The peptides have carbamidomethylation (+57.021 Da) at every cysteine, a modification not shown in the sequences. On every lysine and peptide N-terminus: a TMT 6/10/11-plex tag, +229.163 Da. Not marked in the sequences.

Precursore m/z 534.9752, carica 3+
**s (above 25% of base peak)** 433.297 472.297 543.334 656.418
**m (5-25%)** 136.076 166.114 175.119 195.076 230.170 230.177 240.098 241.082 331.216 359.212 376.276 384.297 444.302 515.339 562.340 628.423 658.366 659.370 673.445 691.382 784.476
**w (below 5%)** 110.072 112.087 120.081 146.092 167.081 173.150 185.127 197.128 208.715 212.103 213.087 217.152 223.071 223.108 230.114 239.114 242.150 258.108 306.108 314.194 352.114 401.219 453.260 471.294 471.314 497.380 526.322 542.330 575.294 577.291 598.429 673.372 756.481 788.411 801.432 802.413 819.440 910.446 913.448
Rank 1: ELALQQEEGK - 99%
Molecular formula: C64[13C]8H121N15[15N]2O23
Calculated mass: 1601.9030 Da
Cleavages seen: 9 of 9
Protein: Mitochondrial chaperone BCS1 (BCS1L, Q9Y276)
Protein positions: 156-165
Neutral mass: 1601.904 Da
Order taken from the database: none
Interpreted peaks:
int LA 185.127
y2++ 217.152
int QE-CO 230.114
whole tag 230.170
int QE-H2O 240.098
int LQ 242.150
int QE 258.108
a1 331.216
b1 359.212
y1 376.276
y5-H2O++ 401.219
y2 433.297
a2 444.302
b2 472.297
a3 515.339
b3 543.334
y3 562.340
a4 628.423
b4 656.418
y4-H2O 673.372
y4 691.382
a5 756.481
b5 784.476
y5-H2O 801.432
y5-NH3 802.413
y5 819.440

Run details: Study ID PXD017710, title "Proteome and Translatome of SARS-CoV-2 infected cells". The sample is from Homo sapiens. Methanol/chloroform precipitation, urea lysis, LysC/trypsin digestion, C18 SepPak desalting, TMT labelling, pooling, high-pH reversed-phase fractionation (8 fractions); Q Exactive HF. Recorded for this sample: run type: fraction series; material: cells; fraction: 2. Protein digestion was performed with trypsin. MS instrument: Q Exactive HF | fragmentation: HCD.